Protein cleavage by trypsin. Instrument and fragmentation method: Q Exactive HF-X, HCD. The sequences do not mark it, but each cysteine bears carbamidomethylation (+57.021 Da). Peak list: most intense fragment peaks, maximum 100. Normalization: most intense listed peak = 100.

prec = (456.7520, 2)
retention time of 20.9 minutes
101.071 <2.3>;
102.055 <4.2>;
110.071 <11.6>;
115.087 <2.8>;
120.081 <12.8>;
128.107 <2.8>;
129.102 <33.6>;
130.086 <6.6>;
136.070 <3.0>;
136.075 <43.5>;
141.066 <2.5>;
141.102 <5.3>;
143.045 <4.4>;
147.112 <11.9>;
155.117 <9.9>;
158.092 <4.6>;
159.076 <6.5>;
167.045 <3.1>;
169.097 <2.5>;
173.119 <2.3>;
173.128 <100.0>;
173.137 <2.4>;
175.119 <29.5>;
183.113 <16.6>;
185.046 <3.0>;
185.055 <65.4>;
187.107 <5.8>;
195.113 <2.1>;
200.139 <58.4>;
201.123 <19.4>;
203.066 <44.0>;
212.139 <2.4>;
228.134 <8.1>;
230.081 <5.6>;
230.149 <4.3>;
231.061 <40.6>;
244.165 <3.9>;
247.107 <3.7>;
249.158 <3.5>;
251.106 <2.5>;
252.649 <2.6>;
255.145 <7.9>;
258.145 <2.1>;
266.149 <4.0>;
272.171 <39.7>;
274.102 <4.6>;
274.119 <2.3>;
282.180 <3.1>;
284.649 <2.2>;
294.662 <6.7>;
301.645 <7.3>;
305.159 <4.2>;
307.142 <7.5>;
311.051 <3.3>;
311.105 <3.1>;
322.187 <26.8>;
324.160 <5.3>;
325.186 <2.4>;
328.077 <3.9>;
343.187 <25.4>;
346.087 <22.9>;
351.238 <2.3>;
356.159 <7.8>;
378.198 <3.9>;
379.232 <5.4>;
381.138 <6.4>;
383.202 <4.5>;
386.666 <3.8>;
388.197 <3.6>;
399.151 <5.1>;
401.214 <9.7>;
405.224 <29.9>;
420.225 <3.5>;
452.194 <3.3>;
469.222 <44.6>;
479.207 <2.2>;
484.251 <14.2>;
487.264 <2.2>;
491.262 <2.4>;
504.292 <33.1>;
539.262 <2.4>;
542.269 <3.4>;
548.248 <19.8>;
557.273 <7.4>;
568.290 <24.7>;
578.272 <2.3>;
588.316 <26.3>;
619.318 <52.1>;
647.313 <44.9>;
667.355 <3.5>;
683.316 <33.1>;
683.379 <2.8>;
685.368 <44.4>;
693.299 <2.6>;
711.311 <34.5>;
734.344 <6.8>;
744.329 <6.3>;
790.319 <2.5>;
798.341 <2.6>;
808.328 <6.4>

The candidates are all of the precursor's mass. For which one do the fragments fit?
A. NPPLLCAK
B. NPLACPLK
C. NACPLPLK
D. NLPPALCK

D fits best.

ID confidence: 99%
Peak assignments:
- y1-H2O+, 129.102
- y1-NH3+, 130.086
- y1+, 147.112
- a2+, 200.139
- b2+, 228.134
- y5++, 294.662
- y2+, 307.142
- b3+, 325.186
- y6++, 343.187
- y3+, 420.225
- y4+, 491.262
- y5+, 588.316
- y6+, 685.368